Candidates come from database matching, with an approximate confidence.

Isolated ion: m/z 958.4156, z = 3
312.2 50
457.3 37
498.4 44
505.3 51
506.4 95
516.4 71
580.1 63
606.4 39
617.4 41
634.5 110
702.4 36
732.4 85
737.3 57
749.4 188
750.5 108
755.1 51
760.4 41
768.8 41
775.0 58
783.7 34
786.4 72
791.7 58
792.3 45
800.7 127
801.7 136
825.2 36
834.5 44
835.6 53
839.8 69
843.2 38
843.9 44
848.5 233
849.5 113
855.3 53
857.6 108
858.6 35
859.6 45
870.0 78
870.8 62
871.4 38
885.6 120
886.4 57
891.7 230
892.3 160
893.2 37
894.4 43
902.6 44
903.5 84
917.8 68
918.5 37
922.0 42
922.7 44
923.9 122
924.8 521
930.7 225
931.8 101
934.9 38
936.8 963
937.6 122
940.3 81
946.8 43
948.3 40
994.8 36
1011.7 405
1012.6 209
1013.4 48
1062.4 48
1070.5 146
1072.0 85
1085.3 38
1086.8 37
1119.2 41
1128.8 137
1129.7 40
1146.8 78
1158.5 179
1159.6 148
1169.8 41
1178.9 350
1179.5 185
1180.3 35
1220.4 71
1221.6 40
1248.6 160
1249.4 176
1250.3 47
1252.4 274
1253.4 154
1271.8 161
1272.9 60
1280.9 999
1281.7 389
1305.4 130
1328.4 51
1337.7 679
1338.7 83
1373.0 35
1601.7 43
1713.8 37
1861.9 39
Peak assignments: 505.3 -> y4, 634.5 -> y5 +E, 749.4 -> y6 +D, 848.5 -> y7 +V, 1011.7 -> y8 +Y, 506.4 -> y8²⁺, 1158.5 -> y9 +F, 1271.8 -> y10 +L, 1128.8 -> y19²⁺, 1179.5 -> y20²⁺ +T, 1337.7 -> y23²⁺ +LGF, 924.8 -> y24³⁺ +P, 312.2 -> b3 +TPL, 516.4 -> b5 +GF, 732.4 -> b7 +TD, 801.7 -> b15²⁺, 498.4 -> b5-H2O, 849.5 -> y7 iso1, 1012.6 -> y8 iso1, 1159.6 -> y9 iso1, 1272.9 -> y10 iso1
Sequence: TPLGFTDCESDAM(+15.99)DCLFYVDETEKK (almost certain)
Molecular formula: C123H185N27O46S3
Monoisotopic mass: 2872.2129 Da
Explained intensity: 32%
Backbone bonds with an ion: 13 of 24
Protein match: Sema domain-containing protein (GIV87, Q5GAC9)
Protein positions: 521-545
Order not shown by the fragments: G4-F5, C8-C15, T22-K25

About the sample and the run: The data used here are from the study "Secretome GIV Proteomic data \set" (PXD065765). Sampled organism(s): Grouper iridovirus. Three biological replicates of infected-cell supernatant were analysed; no uninfected control runs are included. Recorded for this sample: strain: grouper kidney (GK) cell line; material: culture supernatant (secretome); treatment: Grouper iridovirus infection; dose: MOI 0.1; time: 24 hours post infection; extract: 0.1 µm filtered, 3 kDa concentrated supernatant proteins. The digest was prepared with trypsin. Recorded with CID fragmentation (instrument: LTQ Orbitrap Velos). Fragment masses are of low resolution, good to about 0.5 m/z.